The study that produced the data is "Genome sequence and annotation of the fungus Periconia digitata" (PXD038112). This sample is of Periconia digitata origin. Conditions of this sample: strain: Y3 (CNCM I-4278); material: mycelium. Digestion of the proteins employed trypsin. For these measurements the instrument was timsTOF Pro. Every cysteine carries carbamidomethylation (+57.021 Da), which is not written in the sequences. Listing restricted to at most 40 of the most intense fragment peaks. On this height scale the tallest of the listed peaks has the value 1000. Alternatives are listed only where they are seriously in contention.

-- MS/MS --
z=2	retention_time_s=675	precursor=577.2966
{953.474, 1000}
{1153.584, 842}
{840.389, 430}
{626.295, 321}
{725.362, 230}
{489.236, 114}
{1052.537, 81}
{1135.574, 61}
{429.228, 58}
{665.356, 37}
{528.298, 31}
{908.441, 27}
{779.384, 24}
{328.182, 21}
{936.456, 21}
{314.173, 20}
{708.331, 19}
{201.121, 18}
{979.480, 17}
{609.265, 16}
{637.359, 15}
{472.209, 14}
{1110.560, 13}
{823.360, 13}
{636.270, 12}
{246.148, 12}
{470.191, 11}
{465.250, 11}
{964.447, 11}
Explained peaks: b2 = 201.121 | VLD internal = 328.182 | b4 = 429.228 | y4-NH3 = 472.209 | y4 = 489.236 | b5 = 528.298 | y5-NH3 = 609.265 | y5 = 626.295 | a6 = 637.359 | b6 = 665.356 | y6-NH3 = 708.331 | y6 = 725.362 | y7-NH3 = 823.360 | y7 = 840.389 | b8 = 908.441 | y8-NH3 = 936.456 | y8 = 953.474 | b9 = 979.480 | y9 = 1052.537 | precursor = 1153.584
Likeliest peptide: TVLDVHNEAR, probability 99%
Modifications: none
Molecular formula: C48H80N16O17
Theoretical neutral mass: 1152.5887 Da
Precursor error: -8.7 ppm
Bond coverage: 8 of 9
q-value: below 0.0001
Measured neutral mass: 1152.579 Da
Order not shown by the fragments: N7-E8